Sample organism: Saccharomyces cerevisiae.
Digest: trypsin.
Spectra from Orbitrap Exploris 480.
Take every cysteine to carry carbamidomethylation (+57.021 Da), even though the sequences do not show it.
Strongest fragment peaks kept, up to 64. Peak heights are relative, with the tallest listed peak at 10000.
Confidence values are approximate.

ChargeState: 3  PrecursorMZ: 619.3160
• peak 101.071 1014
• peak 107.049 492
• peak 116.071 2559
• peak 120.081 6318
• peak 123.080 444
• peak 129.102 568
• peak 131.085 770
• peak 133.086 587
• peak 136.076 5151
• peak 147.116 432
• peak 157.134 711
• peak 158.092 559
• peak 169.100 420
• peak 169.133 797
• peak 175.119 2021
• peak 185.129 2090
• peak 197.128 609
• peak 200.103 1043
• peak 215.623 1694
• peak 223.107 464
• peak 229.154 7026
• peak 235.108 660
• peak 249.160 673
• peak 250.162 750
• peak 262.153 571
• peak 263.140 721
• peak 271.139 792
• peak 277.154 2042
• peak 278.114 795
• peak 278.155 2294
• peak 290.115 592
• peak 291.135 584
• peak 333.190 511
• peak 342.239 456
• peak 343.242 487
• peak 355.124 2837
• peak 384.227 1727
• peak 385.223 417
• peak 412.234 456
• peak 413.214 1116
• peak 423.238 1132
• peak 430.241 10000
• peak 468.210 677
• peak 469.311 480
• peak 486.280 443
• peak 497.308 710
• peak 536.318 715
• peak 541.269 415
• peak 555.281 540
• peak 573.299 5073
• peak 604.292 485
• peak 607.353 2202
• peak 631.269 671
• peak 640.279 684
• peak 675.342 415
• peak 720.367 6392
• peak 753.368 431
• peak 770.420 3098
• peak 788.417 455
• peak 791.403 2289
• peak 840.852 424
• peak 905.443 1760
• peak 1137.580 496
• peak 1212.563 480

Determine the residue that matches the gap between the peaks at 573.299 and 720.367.
The spacing of 147.068 matches phenylalanine (F), whose residue mass is 147.068.

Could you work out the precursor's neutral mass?
1854.926 Da [(m/z − 1.00728) × 3].

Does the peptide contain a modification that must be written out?
Yes. To be listed: methylation on E13.

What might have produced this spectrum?
#1 LAAQIFGSYNAFE[Methyl]PASR, highly likely, 90%

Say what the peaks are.
430.24	y4+
720.37	y6+
120.08	imm(F)
136.08	imm(Y)
573.30	y5+
770.42	b8-H2O+
791.40	y7+
185.13	b2+
175.12	y1+
905.44	y8+
384.23	b4+
215.62	y4++
413.21	y4-NH3+
200.10	int AQ
101.07	imm(Q)
278.11	int YN
271.14	int AAQ
263.14	int FE[Methyl]-CO
157.13	a2+
497.31	b5+
291.14	int FE[Methyl]
262.15	y2+
158.09	y1-NH3+
555.28	y5-H2O+
333.19	y3+
469.31	a5+
1212.56	y11+
412.23	y4-H2O+

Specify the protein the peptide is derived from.
Cytochrome b-c1 complex subunit 1, mitochondrial (COR1, P07256), residues 280 to 296.

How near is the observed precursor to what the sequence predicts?
The computed m/z is 619.3161; the error is therefore -0.1 ppm.

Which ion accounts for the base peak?
The identity of the m/z 430.241 peak is y4+: the last 4 residues (PASR), charge 1+.

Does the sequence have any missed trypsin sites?
No.